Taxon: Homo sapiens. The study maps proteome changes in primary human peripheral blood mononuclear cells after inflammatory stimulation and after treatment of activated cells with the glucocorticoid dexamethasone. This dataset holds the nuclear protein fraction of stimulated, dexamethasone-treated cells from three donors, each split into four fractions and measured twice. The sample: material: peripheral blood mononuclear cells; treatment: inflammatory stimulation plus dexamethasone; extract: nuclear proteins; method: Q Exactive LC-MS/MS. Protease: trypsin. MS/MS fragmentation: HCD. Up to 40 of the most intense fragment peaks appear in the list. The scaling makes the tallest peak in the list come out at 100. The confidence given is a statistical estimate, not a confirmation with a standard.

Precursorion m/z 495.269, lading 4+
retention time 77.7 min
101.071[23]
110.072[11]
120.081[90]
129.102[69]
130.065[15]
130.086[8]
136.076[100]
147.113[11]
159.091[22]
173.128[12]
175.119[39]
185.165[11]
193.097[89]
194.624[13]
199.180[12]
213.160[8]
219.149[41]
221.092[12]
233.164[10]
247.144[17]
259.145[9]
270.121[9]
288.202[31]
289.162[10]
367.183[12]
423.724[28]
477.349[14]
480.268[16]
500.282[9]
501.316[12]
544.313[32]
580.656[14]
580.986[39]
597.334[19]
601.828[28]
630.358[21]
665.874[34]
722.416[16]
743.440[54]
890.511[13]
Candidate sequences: {"GYQWLKDKILSEEGRR": 0.99}
Modified residues: none; Backbone bonds with an ion: 11 of 15; Protein: Voltage-gated potassium channel subunit beta-2 (KCNAB2, Q13303); Location: 269-284; Measured neutral mass: 1977.047 Da
Peak identities: [(136.076, "imm Y"), (193.097, "a2"), (175.119, "y1"), (665.874, "y11²⁺"), (544.313, "y9²⁺"), (601.828, "y10²⁺"), (423.724, "y7²⁺"), (101.071, "imm Q"), (159.091, "imm W"), (722.416, "y12²⁺"), (480.268, "y8²⁺"), (194.624, "y3²⁺"), (221.092, "b2"), (367.183, "y6²⁺"), (259.145, "y4²⁺"), (130.086, "y3³⁺")]